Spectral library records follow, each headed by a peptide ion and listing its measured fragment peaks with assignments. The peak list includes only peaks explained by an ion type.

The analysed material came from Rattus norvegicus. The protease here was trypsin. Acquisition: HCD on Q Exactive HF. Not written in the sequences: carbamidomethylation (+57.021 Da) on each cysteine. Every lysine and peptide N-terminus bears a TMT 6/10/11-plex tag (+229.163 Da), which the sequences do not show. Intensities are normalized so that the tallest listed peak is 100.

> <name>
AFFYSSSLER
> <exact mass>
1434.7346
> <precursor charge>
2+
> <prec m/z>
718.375
m/z,intensità [%],assegnazione
112.0878,10,Imm-R-NH3
120.0815,11,Imm-F
136.0754,18,Imm-Y
175.1191,73,y1
230.1705,100,tag ion
273.2117,24,a1
301.2071,38,b1
448.2773,30,b2
595.3445,19,b3
709.3760,22,precursor-H2O 2+
758.4122,14,b4
841.4043,10,y7
1019.5051,11,b7
1261.6381,11,b9
Confidence: 0.99

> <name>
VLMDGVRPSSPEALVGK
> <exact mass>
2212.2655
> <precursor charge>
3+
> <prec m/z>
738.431
m/z,intensità [%],assegnazione
230.1708,71,tag ion
301.2453,24,a1
329.2398,42,b1
376.2769,24,y1
433.2984,43,y2
442.3242,16,b2
500.7956,26,b7 2+
532.3702,23,y3
573.3699,7,b3
636.3589,10,b10 2+
645.4545,10,y4
688.3896,69,b4
716.4913,15,y5
732.7652,11,precursor-NH3 3+
745.4163,9,b5
749.4031,14,b12 2+
763.4498,100,y13 2+
820.9656,8,y14 2+
841.4630,15,b14 2+
844.4805,8,b6
942.5883,17,y7
943.0247,30,y16 2+
983.5639,11,b7-NH3
1213.7051,16,y10
Confidence: 0.99

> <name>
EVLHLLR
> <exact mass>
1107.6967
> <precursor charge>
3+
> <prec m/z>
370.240
m/z,intensità [%],assegnazione
110.0718,100,Imm-H
112.0873,2,Imm-R-NH3
158.0930,3,y1-NH3
175.1192,29,y1
199.1811,4,int. LL-CO
223.1560,4,int. LH-CO
227.1755,2,int. LL
230.1705,7,tag ion
251.1510,6,int. LH
269.6769,20,y4 2+
271.1759,5,y2-NH3
288.2030,19,y2
331.2192,4,a1
354.7163,6,b4 2+
359.2130,30,b1
401.2875,54,y3
430.2875,12,a2
458.2821,55,b2
521.3236,3,y4-NH3
538.3470,27,y4
543.3716,6,a3
571.3659,46,b3
651.4329,3,y5
Confidence: 0.99

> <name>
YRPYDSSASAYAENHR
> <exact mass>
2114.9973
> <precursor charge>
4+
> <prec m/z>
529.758
m/z,intensità [%],assegnazione
110.0717,26,Imm-H
136.0759,100,Imm-Y
175.1192,40,y1
230.1705,35,tag ion
313.6542,12,y5 2+
426.2222,20,y3
462.7424,9,b5 2+
549.7750,13,b7 2+
555.2648,34,y4
585.2940,21,b8 2+
619.8044,29,b9-H2O 2+
626.3016,50,y5
628.8103,61,b9 2+
655.3234,18,b10-H2O 2+
664.3292,48,b10 2+
745.8637,9,b11 2+
789.3657,17,y6
Confidence: 0.99